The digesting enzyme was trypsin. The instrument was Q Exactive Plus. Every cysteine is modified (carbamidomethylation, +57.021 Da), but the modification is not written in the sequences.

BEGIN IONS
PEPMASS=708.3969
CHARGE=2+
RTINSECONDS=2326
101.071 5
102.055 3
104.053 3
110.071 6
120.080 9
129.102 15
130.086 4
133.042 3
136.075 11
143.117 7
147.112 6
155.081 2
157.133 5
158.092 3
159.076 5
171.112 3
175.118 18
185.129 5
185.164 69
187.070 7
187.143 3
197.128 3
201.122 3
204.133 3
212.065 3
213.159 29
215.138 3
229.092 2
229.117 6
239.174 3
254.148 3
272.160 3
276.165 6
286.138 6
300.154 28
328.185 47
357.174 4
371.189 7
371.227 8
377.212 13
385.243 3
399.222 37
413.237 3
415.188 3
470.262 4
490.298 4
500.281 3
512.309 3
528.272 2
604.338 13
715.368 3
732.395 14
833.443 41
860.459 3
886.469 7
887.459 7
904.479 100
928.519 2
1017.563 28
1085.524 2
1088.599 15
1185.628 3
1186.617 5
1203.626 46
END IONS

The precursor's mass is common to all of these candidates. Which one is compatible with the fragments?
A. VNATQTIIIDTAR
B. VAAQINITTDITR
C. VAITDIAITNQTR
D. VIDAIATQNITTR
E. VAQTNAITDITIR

Chosen: D (VIDAIATQNITTR). Number of matched b and y ions: 1 for A, 3 for B, 6 for C, 15 for D and 2 for E.

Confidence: 99%
Explained peaks:
Imm-Q: 101.071
internal AI-CO: 157.133
y1-NH3: 158.092
internal DA-CO: 159.076
y1: 175.118
internal AI: 185.129
a2: 185.164
internal DA: 187.070
internal IT-CO: 187.143
internal IT-H2O: 197.128
internal ID-CO: 201.122
b2: 213.159
internal IT: 215.138
internal ID: 229.117
y2: 276.165
internal IDA: 300.154
b3: 328.185
internal DAIA: 371.189
a4: 371.227
y3: 377.212
b4: 399.222
internal IDAI: 413.237
internal ATQN: 415.188
y4: 490.298
y9-H2O^2: 500.281
b5: 512.309
y5: 604.338
y6-NH3: 715.368
y6: 732.395
y7: 833.443
y8-H2O: 886.469
y8-NH3: 887.459
y8: 904.479
y9: 1017.563
y10: 1088.599
y11: 1203.626